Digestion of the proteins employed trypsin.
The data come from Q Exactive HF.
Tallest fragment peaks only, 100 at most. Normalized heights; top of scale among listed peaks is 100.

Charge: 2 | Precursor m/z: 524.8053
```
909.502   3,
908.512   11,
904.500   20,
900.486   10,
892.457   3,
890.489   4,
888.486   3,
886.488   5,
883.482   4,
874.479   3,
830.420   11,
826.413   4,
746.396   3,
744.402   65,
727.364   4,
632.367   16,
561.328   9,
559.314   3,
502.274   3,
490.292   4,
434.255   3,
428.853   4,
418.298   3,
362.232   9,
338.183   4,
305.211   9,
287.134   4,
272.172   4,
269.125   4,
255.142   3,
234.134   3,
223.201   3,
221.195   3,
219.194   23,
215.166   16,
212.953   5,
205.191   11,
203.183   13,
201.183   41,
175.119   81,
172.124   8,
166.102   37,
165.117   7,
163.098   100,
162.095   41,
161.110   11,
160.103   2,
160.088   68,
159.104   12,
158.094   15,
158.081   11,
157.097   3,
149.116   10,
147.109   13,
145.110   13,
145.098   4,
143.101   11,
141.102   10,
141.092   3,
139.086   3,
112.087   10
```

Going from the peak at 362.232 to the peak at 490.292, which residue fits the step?
The difference is 128.060, which corresponds to glutamine (Q), residue mass 128.059.

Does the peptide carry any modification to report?
Yes, the peptide carries an iTRAQ 8-plex tag on the N-terminus.

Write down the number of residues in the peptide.
Its length is 7 residues.

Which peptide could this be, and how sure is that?
[iTRAQ8plex]-GQAALER
ID confidence: fairly confident
Alternative assignments: [iTRAQ8plex]-GQAAIER, doubtful
Leucine and isoleucine cannot be told apart here.

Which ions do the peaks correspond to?
y1: 175.119
b4: 632.367
y1-NH3: 158.094
R-NH3 immonium: 112.087
b3: 561.328
tag ion: 305.211
b1: 362.232
y2-NH3: 287.134
b2: 490.292
b6: 874.479
y5: 559.314

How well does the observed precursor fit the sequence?
We calculate m/z 524.8063, so the error is -1.8 ppm.

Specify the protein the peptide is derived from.
Large ribosomal subunit protein uL13 (A0A3Q1F1P0), residues 97 to 103 (other genes whose proteins hold it: 2).